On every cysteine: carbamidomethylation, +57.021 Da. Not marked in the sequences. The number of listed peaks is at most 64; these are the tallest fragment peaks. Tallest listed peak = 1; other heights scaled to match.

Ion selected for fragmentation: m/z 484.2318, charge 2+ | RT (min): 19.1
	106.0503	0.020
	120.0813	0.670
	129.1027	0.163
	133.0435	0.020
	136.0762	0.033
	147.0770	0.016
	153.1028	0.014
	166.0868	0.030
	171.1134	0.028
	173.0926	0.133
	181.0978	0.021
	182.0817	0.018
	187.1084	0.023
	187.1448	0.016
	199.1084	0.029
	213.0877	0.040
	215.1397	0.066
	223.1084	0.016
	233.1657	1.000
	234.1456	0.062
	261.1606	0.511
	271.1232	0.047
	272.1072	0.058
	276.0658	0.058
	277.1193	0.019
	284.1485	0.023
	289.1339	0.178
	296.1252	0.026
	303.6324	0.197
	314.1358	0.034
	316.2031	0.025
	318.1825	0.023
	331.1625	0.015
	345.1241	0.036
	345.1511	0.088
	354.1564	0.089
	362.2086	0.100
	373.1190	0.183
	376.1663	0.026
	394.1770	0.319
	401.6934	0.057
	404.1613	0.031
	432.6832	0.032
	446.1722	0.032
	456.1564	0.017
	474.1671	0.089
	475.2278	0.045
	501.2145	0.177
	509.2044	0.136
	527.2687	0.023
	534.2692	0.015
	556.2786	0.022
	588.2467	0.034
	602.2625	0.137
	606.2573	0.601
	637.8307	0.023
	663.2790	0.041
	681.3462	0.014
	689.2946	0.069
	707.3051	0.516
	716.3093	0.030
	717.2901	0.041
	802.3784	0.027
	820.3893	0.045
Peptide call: FLTPDCKS
Est. probability: 99%
Modified residues: only the fixed ones
Molecular formula: C42H66N10O14S
Calculated monoisotopic mass: 966.4481 Da
Error: +1.0 ppm
Matched intensity: 84%
Cleavages seen: 7 of 7
Species: Homo sapiens
Precursor neutral mass: 966.449 Da
Ions assigned:
y_1+	106.0503
y_2+	234.1456
y_3+	394.1770
y_4+	509.2044
y_5+	606.2573
y_5++	303.6324
y_6+	707.3051
y_6++	354.1564
y_7+	820.3893
b_2+	261.1606
b_3+	362.2086
y_3-H2O+	376.1663
y_5-H2O+	588.2467
y_6-H2O+	689.2946
y_6-H2O++	345.1511
y_7-H2O+	802.3784
y_7-H2O++	401.6934
b_5-H2O+	556.2786
b_6-H2O+	716.3093
a_2+	233.1657
prec-H2O++	475.2278
int TP-CO	171.1134
int TP-H2O	181.0978
int LT-CO	187.1448
int TP	199.1084
int PD	213.0877
int LT	215.1397
int DC	276.0658
int CK	289.1339
int TPD-H2O	296.1252
int TPD	314.1358
int PDC	373.1190
int DCK	404.1613
int TPDC	474.1671
int PDCK	501.2145
imm. F	120.0813
imm. C(cam)	133.0435

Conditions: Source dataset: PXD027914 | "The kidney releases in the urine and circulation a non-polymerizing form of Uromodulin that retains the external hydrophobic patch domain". Organism of origin: Homo sapiens. Conditions of this sample: method: Orbitrap Fusion Lumos, chymotrypsin digest, EThcD. Digested with chymotrypsin. The method of fragmentation was HCD.